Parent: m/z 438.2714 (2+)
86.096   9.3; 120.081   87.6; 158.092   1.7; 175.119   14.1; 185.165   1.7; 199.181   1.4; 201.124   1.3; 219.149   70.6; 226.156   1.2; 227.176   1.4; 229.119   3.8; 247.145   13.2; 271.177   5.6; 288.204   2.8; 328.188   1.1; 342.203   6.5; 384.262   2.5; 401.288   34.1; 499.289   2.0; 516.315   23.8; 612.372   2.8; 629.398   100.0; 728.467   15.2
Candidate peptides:
- FVLDLLR, 0.50
- FVIDLLR, 0.50
Peak assignments for the leading candidate:
86.096,immonium L/I
120.081,immonium F
158.092,y1-17
175.119,y1
199.181,LL-28 internal
201.124,LD-28 internal
219.149,a2
227.176,LL internal
229.119,LD internal
247.145,b2
271.177,y2-17
288.204,y2
328.188,VLD internal
342.203,LDL internal
384.262,y3-17
401.288,y3
499.289,y4-17
516.315,y4
612.372,y5-17
629.398,y5
728.467,y6

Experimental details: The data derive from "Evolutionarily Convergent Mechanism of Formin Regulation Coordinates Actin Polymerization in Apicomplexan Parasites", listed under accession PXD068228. organism=Toxoplasma gondii ME49. Sample conditions: strain: ME49; extract: in-gel tryptic digest. Cleavage enzyme: trypsin. The data come from Orbitrap Eclipse.